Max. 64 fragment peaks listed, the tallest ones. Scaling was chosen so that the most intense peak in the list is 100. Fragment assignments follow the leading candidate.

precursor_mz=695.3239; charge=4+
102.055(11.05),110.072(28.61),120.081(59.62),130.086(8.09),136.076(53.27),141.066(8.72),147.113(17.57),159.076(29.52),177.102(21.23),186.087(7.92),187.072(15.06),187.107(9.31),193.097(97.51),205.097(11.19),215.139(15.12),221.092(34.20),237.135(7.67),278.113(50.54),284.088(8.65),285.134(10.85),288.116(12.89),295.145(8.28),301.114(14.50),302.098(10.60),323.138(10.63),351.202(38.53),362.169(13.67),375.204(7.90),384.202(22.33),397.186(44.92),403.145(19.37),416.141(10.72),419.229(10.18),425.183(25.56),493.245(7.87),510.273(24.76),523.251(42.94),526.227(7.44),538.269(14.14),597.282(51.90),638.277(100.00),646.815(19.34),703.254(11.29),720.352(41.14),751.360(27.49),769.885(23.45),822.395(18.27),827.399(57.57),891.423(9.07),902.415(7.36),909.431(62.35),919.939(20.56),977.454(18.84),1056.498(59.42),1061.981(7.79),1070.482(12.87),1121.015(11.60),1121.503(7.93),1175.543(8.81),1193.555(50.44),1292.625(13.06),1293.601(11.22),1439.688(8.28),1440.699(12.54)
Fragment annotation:
- 147.11: y_1 +K
- 351.20: y_3 +GF
- 523.25: y_5 +GD
- 638.28: y_6 +N(deam)
- 751.36: y_7 +I
- 822.40: y_8 +A
- 909.43: y_9 +S
- 1056.50: y_10 +F
- 1193.56: y_11 +H
- 597.28: y_11^2+
- 1292.63: y_12 +V
- 646.82: y_12^2+
- 1439.69: y_13 +F
- 720.35: y_13^2+
- 769.89: y_14^2+ +V
- 827.40: y_15^2+ +D
- 891.42: y_16^2+ +Q
- 919.94: y_17^2+ +G
- 977.45: y_18^2+ +D
- 1070.48: y_20^2+ +GE
- 1121.02: y_21^2+ +T
- 221.09: b_2 +GY
- 278.11: b_3 +G
- 425.18: b_4 +F
- 538.27: b_5 +I
- 130.09: y_1-NH3
- 1175.54: y_11-H2O
- 193.10: a_2
- 397.19: a_4
- 510.27: a_5
- 141.07: internal-TG-H2O
- 159.08: internal-TG
- 177.10: internal-GF-CO
- 186.09: internal-GQ
- 187.07: internal-GE
- 205.10: internal-GF
- 215.14: internal-IT
- 237.14: internal-VH
- 284.09: internal-GED-H2O
- 285.13: internal-HF
- 288.12: internal-TGE
- 301.11: internal-DGQ
- 302.10: internal-GED
- 362.17: internal-DVF
- 384.20: internal-FVH
- 403.15: internal-TGED
- 416.14: internal-DGQD
- 419.23: internal-GFIT
- 102.06: imm E
- 110.07: imm H
- 120.08: imm F
- 136.08: imm Y
- 1440.70: y_13 isotope
Peptide call: GYGFITGEDGQDVFVHFSAIN(deam)GDGFK (very strong)
Modifications: deamidation on N21
Error: +2.0 ppm
Share of listed intensity explained: 94%
Bonds covered: 21 of 25
Source protein: Cold-shock protein (GXM18_07700, A0ABX6J5K1)
Species: Blautia producta
Neutral mass: 2777.266 Da

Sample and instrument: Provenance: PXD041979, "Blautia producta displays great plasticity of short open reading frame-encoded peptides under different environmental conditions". Sample species: Blautia producta ATCC 27340 = DSM 2950. These conditions combined YCFA or BHI medium, different pH values and supplements (yeast extract, short-chain fatty acids or LPS). Full proteomes and low-molecular-weight fractions (after acidic or basic depletion of large proteins) were analysed by bottom-up proteomics, and two conditions were also analysed by top-down proteomics. Recorded for this sample: strain: DSM 2950; genome: CP039126; material: cells; time: exponential phase; medium: YCFA; extract: low-molecular-weight fraction, basic depletion (ACN/TEAB). The enzyme used for digestion was trypsin. Fragmentation mode: HCD.